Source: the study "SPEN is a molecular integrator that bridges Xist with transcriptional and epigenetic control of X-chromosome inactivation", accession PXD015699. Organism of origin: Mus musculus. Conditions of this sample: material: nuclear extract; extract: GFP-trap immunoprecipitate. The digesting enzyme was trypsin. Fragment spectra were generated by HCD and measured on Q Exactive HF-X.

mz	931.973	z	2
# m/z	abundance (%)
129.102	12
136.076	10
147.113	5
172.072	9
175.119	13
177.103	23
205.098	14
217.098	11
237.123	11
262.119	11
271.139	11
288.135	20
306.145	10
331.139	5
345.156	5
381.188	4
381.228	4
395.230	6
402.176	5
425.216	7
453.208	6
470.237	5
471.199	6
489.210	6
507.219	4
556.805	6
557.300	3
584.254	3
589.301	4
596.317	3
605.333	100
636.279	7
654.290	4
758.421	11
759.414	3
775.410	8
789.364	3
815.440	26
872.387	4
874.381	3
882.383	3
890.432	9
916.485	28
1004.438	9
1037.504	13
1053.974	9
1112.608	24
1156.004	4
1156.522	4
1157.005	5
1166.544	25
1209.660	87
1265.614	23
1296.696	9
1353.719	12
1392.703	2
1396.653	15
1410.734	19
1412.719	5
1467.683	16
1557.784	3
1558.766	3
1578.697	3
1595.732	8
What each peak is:
* 175.119 = y1
* 758.421 = y8
* 815.440 = y9
* 916.485 = y10
* 1112.608 = y12
* 556.805 = y12(2+)
* 1209.660 = y13
* 605.333 = y13(2+)
* 1296.696 = y14
* 1353.719 = y15
* 1410.734 = y16
* 306.145 = b3
* 453.208 = b4
* 654.290 = b7
* 217.098 = b2-H2O
* 288.135 = b3-H2O
* 636.279 = b7-H2O
* 425.216 = a4
* 177.103 = FG-CO internal
* 205.098 = FG internal
* 262.119 = FGG internal
* 395.230 = PPVT internal
Peptide candidates:
  FSAFGGSPPVTGPGSASALR | 99%
Molecular formula: C83H127N23O26
Calculated mass: 1861.9323 Da
Backbone bonds with an ion: 10 of 19
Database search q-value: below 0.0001
Species: Mus musculus
Residues whose order the peaks leave open: F1-A3, P9-V10, P13-L19